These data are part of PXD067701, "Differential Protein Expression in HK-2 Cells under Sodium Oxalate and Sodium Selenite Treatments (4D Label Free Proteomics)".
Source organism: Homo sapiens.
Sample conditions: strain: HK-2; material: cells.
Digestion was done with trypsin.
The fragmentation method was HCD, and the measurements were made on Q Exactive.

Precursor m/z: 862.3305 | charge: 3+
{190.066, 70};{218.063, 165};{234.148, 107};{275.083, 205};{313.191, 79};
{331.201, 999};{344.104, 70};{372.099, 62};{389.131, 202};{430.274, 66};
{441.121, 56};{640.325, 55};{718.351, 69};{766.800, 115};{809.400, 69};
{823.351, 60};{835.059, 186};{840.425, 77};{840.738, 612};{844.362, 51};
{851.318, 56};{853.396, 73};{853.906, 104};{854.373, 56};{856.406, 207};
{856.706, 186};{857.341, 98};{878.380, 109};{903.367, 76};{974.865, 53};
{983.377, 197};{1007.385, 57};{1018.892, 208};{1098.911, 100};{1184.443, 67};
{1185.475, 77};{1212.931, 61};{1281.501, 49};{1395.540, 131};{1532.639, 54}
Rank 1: C[Carbamidomethyl]GGNC[Carbamidomethyl]AC[Carbamidomethyl]C[Carbamidomethyl]LHNC[Carbamidomethyl]NEC[Carbamidomethyl]QC[Carbamidomethyl]VPSK
Confidence: 99%
Mods: carbamidomethylation on C1, carbamidomethylation on C5, carbamidomethylation on C7, carbamidomethylation on C8, carbamidomethylation on C12, carbamidomethylation on C15 and carbamidomethylation on C17
Precursor error: +16.8 ppm
Bonds covered: 15 of 20
Protein match: Platelet-derived growth factor C (PDGFC, Q9NRA1)
Location: 280-300
Organism: Homo sapiens
Assignments: 331.20 -> y3, 1018.89 -> y16 2+, 275.08 -> b3, 389.13 -> b4, 983.38 -> y15 2+, 218.06 -> b2, 1395.54 -> y11, 766.80 -> y12 2+, 878.38 -> y7, 234.15 -> y2, 1098.91 -> y17 2+, 313.19 -> y3-H2O, 903.37 -> y14 2+, 190.07 -> a2, 718.35 -> y6, 1184.44 -> y19 2+, 430.27 -> y4, 372.10 -> b4-NH3, 823.35 -> y13 2+, 974.87 -> y15-NH3 2+, 1281.50 -> y10